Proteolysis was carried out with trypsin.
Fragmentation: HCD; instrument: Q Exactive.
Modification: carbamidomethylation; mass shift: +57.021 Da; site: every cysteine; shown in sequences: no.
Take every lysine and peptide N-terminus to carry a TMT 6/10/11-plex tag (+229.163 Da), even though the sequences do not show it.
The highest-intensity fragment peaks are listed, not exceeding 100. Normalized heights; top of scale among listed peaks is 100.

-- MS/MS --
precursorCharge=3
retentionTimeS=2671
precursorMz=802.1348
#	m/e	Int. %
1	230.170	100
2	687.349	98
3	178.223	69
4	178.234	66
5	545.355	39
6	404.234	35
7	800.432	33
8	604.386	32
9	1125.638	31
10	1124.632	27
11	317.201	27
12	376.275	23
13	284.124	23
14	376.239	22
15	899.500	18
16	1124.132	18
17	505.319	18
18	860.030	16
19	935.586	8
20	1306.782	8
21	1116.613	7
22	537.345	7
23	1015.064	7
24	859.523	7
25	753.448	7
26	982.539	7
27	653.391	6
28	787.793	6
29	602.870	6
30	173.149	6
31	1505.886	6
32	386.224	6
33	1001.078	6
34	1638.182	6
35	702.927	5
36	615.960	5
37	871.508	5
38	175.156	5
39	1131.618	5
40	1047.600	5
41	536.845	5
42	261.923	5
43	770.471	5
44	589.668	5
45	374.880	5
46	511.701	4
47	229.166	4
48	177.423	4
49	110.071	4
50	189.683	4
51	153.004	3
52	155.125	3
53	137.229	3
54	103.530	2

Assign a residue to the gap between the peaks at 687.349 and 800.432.
A gap of 113.083 fits leucine or isoleucine (L/I), residue mass 113.084.

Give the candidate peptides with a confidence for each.
1) SSPADLVTVTDQKVEK, probability 99%

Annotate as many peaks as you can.
376.275 [y1], 505.319 [y2], 604.386 [y3], 545.355 [y5^2], 602.870 [y6^2], 653.391 [y7^2], 702.927 [y8^2], 1505.886 [y9], 753.448 [y9^2], 859.523 [y11^2], 1001.078 [y14^2], 317.201 [b1], 404.234 [b2], 687.349 [b5], 800.432 [b6], 899.500 [b7], 1015.064 [b15^2], 536.845 [y5-NH3^2], 386.224 [b2-H2O], 982.539 [b8-H2O], 376.239 [a2], 871.508 [a7], 284.124 [internal PAD], 230.170 [cleaved tag]

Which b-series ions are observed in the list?
b1, b2, b5, b6, b7 and b15.